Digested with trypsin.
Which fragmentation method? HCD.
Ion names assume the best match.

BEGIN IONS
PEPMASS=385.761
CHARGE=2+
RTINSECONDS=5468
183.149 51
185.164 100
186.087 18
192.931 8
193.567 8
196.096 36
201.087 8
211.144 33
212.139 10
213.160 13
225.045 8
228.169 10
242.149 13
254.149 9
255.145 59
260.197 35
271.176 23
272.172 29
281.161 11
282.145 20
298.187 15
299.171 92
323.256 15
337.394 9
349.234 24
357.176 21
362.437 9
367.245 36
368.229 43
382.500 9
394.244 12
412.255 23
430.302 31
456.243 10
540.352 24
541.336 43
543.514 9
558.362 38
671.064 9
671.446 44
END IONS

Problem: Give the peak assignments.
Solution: 260.197 = y2+; 430.302 = y4+; 558.362 = y5+; 671.446 = y6+; 213.160 = b2+; 541.336 = y5-NH3+; 185.164 = a2+; 299.171 = int LQG; 412.255 = int LQGL

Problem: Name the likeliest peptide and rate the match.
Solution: VLQGLIK
Estimated probability: 99%

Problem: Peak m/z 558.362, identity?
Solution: Assignment for m/z 558.362: y5+, i.e. the last 5 residues (QGLIK), charge 1+.